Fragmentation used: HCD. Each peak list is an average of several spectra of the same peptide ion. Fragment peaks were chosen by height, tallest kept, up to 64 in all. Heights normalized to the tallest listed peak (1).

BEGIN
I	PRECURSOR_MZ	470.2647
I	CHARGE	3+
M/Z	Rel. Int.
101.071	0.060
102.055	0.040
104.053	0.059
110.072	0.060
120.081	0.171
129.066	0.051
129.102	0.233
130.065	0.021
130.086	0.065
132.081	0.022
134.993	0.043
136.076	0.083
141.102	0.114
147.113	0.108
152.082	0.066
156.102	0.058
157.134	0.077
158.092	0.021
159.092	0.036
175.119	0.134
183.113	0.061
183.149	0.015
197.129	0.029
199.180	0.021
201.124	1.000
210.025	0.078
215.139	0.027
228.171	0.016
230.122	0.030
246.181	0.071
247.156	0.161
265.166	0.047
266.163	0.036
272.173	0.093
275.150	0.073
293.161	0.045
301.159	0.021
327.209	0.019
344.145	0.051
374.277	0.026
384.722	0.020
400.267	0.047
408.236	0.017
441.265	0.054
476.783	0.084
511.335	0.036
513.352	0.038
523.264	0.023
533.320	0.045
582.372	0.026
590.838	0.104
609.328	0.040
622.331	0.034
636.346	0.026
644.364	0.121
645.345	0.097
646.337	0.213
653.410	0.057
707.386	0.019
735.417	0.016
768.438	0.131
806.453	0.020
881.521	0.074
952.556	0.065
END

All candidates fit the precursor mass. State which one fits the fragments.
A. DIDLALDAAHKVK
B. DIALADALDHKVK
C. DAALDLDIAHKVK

DIDLALDAAHKVK, choice A. b and y ions that find a matching peak: 16 for A, 5 for B and 5 for C.

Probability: 0.99
Fragment ions:
m/z 110.072: imm. H
m/z 129.102: y1-H2O
m/z 130.086: y1-NH3
m/z 147.113: y1
m/z 201.124: a2
m/z 228.171: y2-H2O
m/z 246.181: y2
m/z 266.163: int. HK
m/z 327.209: y6 2+
m/z 344.145: b3
m/z 374.277: y3
m/z 384.722: y7 2+
m/z 408.236: int. AAHK
m/z 441.265: y8 2+
m/z 476.783: y9 2+
m/z 511.335: y4
m/z 533.320: y10 2+
m/z 582.372: y5
m/z 590.838: y11 2+
m/z 653.410: y6
m/z 768.438: y7
m/z 881.521: y8
m/z 952.556: y9